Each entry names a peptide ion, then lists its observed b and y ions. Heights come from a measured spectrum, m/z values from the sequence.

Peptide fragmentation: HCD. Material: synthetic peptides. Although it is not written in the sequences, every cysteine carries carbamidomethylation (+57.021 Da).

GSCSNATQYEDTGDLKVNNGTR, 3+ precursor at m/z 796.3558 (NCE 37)
660.342 ... 100 <y6>
901.521 ... 75 <y8>
561.274 ... 68 <y5>
788.437 ... 57 <y7>
1073.570 ... 54 <y10>
1174.617 ... 50 <y11>
1289.644 ... 39 <y12>
1418.687 ... 35 <y13>
1581.750 ... 28 <y14>
447.231 ... 22 <y4>
1016.548 ... 22 <y9>
175.119 ... 19 <y1>
587.812 ... 17 <y11++>
145.061 ... 15 <b2>
333.188 ... 14 <y3>
709.847 ... 10 <y13++>
451.264 ... 10 <y8++>
645.326 ... 9 <y12++>
305.091 ... 9 <b3>
394.722 ... 7 <y7++>
537.289 ... 6 <y10++>
905.932 ... 5 <y16++>
508.778 ... 5 <y9++>
276.167 ... 4 <y2>
998.472 ... 4 <y18++>

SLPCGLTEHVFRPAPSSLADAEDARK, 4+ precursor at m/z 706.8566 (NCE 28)
875.422 ... 100 <y8>
875.434 ... 100 <y24+++>
875.441 ... 100 <b16++>
843.083 ... 21 <y23+++>
789.740 ... 19 <y22+++>
201.123 ... 16 <b2>
804.385 ... 12 <y7>
374.251 ... 10 <y3>
689.358 ... 9 <y6>
438.215 ... 7 <y8++>
618.321 ... 6 <y5>
733.038 ... 5 <y20+++>
345.182 ... 5 <y6++>
402.696 ... 4 <y7++>
865.945 ... 4 <y16++>
489.278 ... 4 <y4>
656.341 ... 3 <y18+++>
770.733 ... 3 <y21+++>
583.963 ... 3 <b16+++>
918.957 ... 2 <b17++>
699.353 ... 2 <b12++>
699.355 ... 2 <y19+++>
630.315 ... 2 <y12++>
1099.053 ... 2 <y20++>
984.008 ... 1 <y18++>
494.757 ... 1 <y9++>
538.273 ... 1 <y10++>
147.113 ... 1 <y1>
187.629 ... 1 <y3++>

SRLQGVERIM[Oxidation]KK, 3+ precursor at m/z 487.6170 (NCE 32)
460.273 ... 100 <y7++>
657.869 ... 93 <b11++>
147.113 ... 61 <y1>
542.305 ... 49 <b5>
463.762 ... 44 <b8++>
593.822 ... 37 <b10++>
520.304 ... 19 <b9++>
770.416 ... 15 <b7>
641.373 ... 15 <b6>
485.283 ... 14 <b4>
609.355 ... 13 <y10++>
244.140 ... 13 <b2>
357.224 ... 9 <b3>
275.208 ... 8 <y2>
820.471 ... 6 <y6>
271.656 ... 6 <b5++>
488.784 ... 5 <y8++>
552.813 ... 5 <y9++>
976.561 ... 5 <y8>
422.243 ... 4 <y3>
346.218 ... 4 <y5++>
321.190 ... 3 <b6++>

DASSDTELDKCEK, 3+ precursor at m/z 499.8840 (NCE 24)
656.290 ... 100 <y11++>
612.774 ... 23 <y10++>
187.071 ... 16 <b2>
569.258 ... 8 <y9++>
511.745 ... 6 <y8++>
691.809 ... 2 <y12++>
274.103 ... 2 <b3>
679.308 ... 2 <y5>
792.392 ... 2 <y6>
564.281 ... 2 <y4>
147.113 ... 1 <y1>
436.186 ... 1 <y3>
921.435 ... 1 <y7>
396.700 ... 1 <y6++>
1022.482 ... 1 <y8>
276.155 ... 1 <y2>
461.221 ... 1 <y7++>
282.644 ... 1 <y4++>
340.158 ... 1 <y5++>
1137.509 ... 1 <y9>
476.162 ... 1 <b5>
676.270 ... 1 <b12++>
361.135 ... 1 <b4>
706.253 ... 1 <b7>

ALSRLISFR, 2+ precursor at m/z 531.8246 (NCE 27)
878.521 ... 100 <y7>
185.128 ... 70 <b2>
175.119 ... 56 <y1>
888.530 ... 47 <b8>
791.489 ... 35 <y6>
272.160 ... 29 <b3>
654.430 ... 28 <b6>
635.388 ... 27 <y5>
522.303 ... 22 <y4>
409.219 ... 20 <y3>
428.262 ... 17 <b4>
439.764 ... 15 <y7++>
741.462 ... 12 <b7>
541.346 ... 9 <b5>
322.187 ... 7 <y2>
396.248 ... 6 <y6++>
496.306 ... 6 <y8++>
371.235 ... 3 <b7++>

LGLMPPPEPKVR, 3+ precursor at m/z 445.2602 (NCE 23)
460.272 ... 100 <y8++>
525.792 ... 17 <y9++>
284.197 ... 17 <b3>
411.745 ... 15 <y7++>
610.845 ... 13 <y11++>
822.483 ... 6 <y7>
725.430 ... 4 <y6>
415.237 ... 4 <b4>
171.113 ... 3 <b2>
919.536 ... 3 <y8>
582.334 ... 2 <y10++>
363.219 ... 2 <y6++>
499.335 ... 2 <y4>
250.171 ... 1 <y4++>
175.119 ... 1 <y1>
628.378 ... 1 <y5>

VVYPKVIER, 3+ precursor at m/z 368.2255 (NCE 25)
452.766 ... 100 <y7++>
371.235 ... 90 <y6++>
741.462 ... 30 <y6>
502.300 ... 25 <y8++>
516.314 ... 21 <y4>
644.409 ... 17 <y5>
322.708 ... 13 <y5++>
199.144 ... 12 <b2>
417.246 ... 11 <y3>
175.119 ... 4 <y1>
304.162 ... 3 <y2>
587.355 ... 1 <b5>
258.661 ... 1 <y4++>
904.525 ... 1 <y7>
362.207 ... 1 <b3>
294.181 ... 1 <b5++>
686.424 ... 1 <b6>
209.126 ... 1 <y3++>